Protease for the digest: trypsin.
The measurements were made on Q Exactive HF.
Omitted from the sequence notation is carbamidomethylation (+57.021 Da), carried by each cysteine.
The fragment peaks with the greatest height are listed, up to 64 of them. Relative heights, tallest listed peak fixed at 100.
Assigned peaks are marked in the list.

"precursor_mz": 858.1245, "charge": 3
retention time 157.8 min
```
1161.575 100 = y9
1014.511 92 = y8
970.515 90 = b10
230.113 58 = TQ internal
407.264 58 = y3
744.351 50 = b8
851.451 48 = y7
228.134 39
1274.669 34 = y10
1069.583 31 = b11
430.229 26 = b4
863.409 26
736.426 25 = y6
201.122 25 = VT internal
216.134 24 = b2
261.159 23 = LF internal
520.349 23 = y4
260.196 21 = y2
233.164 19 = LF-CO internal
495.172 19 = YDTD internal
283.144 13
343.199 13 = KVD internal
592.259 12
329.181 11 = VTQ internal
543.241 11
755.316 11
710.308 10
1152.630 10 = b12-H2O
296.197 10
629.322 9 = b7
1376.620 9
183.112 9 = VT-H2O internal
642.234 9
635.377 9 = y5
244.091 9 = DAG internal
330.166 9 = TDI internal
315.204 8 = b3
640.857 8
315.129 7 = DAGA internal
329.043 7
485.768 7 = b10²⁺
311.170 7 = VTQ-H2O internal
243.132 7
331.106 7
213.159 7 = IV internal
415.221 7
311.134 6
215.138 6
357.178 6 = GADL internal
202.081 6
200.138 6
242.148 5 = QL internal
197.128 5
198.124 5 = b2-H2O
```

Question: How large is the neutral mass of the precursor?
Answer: Subtract 1.00728 from the m/z and multiply the result by 3: 2571.352 Da.

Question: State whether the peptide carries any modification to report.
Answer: No, nothing to report.

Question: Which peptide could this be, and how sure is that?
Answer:
1. SKVDAGADLIVTQLFYDTDIFLK [99%]

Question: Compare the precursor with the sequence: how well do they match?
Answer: Theoretical m/z 858.1230; mass error +1.7 ppm.

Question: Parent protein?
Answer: Methylenetetrahydrofolate reductase (LOC100782073, I1JZE1), residues 182 to 204; the same sequence is also encoded elsewhere (other genes: 2).

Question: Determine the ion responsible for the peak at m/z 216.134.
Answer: Ion b2 is the peak at m/z 216.134: the first 2 residues (SK), charge 1+.